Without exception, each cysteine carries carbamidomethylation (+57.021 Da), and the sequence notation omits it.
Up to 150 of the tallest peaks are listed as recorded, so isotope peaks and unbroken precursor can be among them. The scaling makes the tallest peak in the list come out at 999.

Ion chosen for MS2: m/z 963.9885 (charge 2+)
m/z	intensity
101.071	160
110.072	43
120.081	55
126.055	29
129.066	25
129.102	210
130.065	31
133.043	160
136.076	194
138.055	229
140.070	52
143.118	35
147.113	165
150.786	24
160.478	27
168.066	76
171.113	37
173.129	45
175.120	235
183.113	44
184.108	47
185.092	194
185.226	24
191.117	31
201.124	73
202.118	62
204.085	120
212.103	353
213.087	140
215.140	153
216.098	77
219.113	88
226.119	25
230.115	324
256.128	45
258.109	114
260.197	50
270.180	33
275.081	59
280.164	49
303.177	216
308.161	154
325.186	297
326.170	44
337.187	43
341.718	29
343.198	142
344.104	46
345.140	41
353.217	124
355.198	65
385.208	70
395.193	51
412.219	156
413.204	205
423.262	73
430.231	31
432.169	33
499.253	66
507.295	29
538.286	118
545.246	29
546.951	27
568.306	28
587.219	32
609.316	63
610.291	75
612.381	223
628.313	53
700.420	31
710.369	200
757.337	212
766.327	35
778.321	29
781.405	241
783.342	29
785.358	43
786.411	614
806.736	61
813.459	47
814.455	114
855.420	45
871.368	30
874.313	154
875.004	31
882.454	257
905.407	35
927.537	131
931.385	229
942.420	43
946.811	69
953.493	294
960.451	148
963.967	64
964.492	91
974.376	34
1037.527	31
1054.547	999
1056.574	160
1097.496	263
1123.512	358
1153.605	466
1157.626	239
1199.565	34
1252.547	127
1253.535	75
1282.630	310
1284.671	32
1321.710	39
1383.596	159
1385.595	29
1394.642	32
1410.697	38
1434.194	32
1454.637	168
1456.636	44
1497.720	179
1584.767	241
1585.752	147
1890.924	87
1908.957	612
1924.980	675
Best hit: QTLSSQEVTATATAS[+27.9949]YLK
ID confidence: highly likely
Modifications: formylation on S15
Calculated monoisotopic mass: 1925.9582 Da
Precursor mass error: +2.2 ppm
Matched intensity: 46%
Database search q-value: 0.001
Taxon: Trypanosoma brucei
Residues whose order the peaks leave open: Q1-T2
Fragment annotation: y10 (1054.547); y11 (1153.605); b2-H2O (212.103); b2 (230.115); y12 (1282.630); b3-H2O (325.186); y9 (953.493); y8 (882.454); y15 (1584.767); y7 (781.405); b7-NH3 (757.337); y1-H2O (129.102); b4-NH3 (413.204); y6 (710.369); Imm-Y (136.076); y14 (1497.720); y1 (147.113); a1 (101.071); b4-H2O (412.219); internal-TL (215.140); b3 (343.198); b2-NH3 (213.087); y4 (538.286); internal-QE (258.109); internal-SQ (216.098); y3 (423.262); internal-LS (201.124); b5-H2O (499.253); y5 (609.316); a2 (202.118); y2 (260.197); b8-H2O (855.420); internal-LS-CO (173.129); internal-LS-H2O (183.113); b3-NH3 (326.170); internal-SQE (345.140); y13 (1410.697); b12-H2O (1199.565); internal-SSQE (432.169); b4 (430.231); y10-NH3 (1037.527); y11-H2O++ (568.306)

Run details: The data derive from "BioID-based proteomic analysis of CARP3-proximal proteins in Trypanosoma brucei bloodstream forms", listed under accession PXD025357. This one is from Trypanosoma brucei. Sample conditions: material: cells; time: bloodstream form. Peptides were generated by digestion with trypsin. Instrument for these spectra: Q Exactive. Charge deconvolution was applied to those fragments whose charge was readable.